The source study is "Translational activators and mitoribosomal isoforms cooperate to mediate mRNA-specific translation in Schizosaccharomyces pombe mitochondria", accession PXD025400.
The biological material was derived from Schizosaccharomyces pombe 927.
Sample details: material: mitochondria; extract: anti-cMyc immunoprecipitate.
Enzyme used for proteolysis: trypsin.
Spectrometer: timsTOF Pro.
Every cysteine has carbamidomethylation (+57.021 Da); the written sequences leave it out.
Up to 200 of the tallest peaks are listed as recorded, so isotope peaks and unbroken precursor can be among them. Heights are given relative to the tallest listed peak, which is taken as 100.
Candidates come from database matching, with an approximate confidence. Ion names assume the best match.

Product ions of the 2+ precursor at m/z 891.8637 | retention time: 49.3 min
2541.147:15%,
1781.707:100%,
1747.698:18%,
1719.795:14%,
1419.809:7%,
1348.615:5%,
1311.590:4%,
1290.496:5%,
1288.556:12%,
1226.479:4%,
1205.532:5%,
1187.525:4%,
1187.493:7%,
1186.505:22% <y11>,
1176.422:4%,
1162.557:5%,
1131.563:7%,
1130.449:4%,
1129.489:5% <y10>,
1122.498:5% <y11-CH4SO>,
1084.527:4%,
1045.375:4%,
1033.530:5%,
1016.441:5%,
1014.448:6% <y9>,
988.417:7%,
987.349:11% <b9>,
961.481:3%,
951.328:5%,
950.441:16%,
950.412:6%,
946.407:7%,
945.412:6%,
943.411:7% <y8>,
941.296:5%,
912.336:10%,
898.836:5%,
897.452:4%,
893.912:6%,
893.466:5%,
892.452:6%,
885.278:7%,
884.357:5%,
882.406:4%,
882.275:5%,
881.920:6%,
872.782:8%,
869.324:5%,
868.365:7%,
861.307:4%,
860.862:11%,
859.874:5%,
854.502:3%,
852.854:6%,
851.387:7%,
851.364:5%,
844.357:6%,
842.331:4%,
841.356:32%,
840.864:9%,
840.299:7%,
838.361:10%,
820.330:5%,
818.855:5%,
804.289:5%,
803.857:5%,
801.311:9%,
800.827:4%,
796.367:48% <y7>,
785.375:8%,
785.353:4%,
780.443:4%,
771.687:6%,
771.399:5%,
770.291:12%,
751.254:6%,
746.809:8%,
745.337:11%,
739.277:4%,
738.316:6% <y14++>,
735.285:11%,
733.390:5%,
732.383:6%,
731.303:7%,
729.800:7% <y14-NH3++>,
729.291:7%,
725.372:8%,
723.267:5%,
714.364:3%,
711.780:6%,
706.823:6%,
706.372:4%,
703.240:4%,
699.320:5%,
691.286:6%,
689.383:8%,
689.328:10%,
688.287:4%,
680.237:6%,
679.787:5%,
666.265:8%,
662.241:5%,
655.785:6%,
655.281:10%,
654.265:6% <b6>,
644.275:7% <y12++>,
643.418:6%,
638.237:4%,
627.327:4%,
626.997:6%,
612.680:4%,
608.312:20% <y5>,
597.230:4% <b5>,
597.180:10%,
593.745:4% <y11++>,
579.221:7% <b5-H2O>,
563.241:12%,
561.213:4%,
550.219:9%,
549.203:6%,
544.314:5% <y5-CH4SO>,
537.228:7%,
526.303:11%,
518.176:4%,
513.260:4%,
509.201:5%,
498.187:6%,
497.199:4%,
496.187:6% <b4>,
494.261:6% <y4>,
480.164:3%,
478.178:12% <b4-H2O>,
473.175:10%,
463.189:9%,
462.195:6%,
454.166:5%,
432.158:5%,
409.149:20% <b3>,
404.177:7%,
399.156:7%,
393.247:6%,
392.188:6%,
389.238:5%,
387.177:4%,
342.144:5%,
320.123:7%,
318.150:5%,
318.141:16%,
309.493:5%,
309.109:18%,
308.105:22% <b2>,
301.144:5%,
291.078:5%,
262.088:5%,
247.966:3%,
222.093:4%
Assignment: FCTSTGDAM(ox)GMNM(ox)ISK, almost certain, 98%
Modifications: oxidation on M9 and oxidation on M13
Molecular formula: C70H115N19O27S4
Protein match: 3-hydroxy-3-methylglutaryl-coenzyme A reductase (hmg1, Q10283)
Protein's organism: Schizosaccharomyces pombe
Observed mass: 1781.713 Da
Residues whose order the peaks leave open: F1-C2, G10-M11, M13-K16